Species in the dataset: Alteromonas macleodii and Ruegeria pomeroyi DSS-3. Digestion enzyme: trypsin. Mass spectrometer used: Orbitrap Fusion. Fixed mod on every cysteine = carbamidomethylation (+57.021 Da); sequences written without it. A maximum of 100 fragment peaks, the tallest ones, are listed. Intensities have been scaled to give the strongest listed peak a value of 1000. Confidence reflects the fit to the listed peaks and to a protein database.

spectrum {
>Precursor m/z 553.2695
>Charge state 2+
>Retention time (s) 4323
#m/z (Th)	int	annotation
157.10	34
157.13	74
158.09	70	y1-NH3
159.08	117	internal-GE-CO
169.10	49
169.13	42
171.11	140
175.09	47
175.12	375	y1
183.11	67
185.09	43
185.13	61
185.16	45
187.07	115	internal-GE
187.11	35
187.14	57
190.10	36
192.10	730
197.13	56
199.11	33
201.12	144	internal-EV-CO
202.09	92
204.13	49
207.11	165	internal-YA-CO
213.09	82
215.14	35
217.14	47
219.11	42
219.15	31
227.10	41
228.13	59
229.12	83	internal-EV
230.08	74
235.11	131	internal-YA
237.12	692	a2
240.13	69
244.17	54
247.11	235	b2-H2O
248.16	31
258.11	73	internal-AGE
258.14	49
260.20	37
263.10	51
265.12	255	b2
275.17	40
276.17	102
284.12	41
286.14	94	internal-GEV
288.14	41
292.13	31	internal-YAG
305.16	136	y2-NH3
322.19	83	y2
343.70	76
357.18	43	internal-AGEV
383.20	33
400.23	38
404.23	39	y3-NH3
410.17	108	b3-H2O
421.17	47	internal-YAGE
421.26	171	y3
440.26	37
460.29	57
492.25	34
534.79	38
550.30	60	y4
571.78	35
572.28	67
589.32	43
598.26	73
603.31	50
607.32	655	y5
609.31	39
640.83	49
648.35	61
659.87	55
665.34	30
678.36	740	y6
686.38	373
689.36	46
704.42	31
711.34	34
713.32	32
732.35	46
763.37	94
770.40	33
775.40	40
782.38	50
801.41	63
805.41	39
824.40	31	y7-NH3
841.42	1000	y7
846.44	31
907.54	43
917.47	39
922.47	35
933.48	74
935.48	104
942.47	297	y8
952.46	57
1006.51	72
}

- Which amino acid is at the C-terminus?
  R, that is, arginine.

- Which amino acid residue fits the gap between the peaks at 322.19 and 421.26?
  Gap of 99.07 observed, consistent with residue mass 99.07 for valine (V).

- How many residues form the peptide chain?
  It contains 9 residues.

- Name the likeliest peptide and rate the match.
  YTYAGEVFR (99%)
Probably co-isolated: AVGIDFTPQR/2 at m/z 552.30, with 171.11 -> b2, 228.13 -> b3, 400.23 -> y3, 648.35 -> y5, 763.37 -> y6, 801.41 -> b8, 933.48 -> y8